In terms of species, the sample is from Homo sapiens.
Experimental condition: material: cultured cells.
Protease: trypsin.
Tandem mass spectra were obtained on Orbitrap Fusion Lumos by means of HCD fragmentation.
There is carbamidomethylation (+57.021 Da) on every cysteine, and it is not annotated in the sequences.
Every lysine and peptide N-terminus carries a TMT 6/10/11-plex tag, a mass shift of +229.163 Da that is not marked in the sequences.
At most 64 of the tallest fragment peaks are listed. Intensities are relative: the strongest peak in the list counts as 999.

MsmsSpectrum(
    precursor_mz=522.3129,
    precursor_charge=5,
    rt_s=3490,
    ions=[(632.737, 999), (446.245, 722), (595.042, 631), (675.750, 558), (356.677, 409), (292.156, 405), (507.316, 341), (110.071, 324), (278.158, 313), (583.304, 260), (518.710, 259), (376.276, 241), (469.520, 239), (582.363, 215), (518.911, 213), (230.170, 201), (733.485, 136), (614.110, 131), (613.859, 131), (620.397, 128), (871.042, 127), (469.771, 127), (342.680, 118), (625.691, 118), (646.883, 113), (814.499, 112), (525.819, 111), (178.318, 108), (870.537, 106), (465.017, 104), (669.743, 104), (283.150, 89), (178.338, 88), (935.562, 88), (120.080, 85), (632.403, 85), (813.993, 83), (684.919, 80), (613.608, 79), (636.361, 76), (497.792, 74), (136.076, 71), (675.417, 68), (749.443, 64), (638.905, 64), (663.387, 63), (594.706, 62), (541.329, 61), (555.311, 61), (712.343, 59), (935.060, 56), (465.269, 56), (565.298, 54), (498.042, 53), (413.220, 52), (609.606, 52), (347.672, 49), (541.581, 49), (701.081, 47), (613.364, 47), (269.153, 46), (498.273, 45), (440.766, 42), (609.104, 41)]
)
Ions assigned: [(110.071, "Imm-H"), (136.076, "Imm-Y"), (230.170, "intact tag"), (283.150, "b(3)-H2O^2"), (292.156, "b(3)^2"), (347.672, "b(4)-H2O^2"), (356.677, "b(4)^2"), (376.276, "y(1)"), (413.220, "b(5)^2"), (446.245, "b(2)"), (507.316, "y(2)"), (518.710, "prec-H2O^5"), (518.911, "prec-NH3^5"), (555.311, "a(3)"), (565.298, "b(3)-H2O"), (583.304, "b(3)"), (595.042, "y(9)^3"), (620.397, "y(3)"), (625.691, "b(10)^3"), (632.737, "y(10)^3"), (663.387, "b(11)^3"), (675.750, "y(11)^3"), (684.919, "y(7)^2"), (701.081, "b(12)^3"), (712.343, "b(4)"), (733.485, "y(4)"), (749.443, "internal YKDL")]
Leading candidate: TDHELGKYKDLLMK
Probability correct: 99%
Mods: only the fixed ones
Chemical formula: C107[13C]16H203N23[15N]4O31S
Calculated monoisotopic mass: 2606.5277 Da
Error: +0.2 ppm
Matched intensity: 65%
Bonds covered: 9 of 13
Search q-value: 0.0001
Measured neutral mass: 2606.528 Da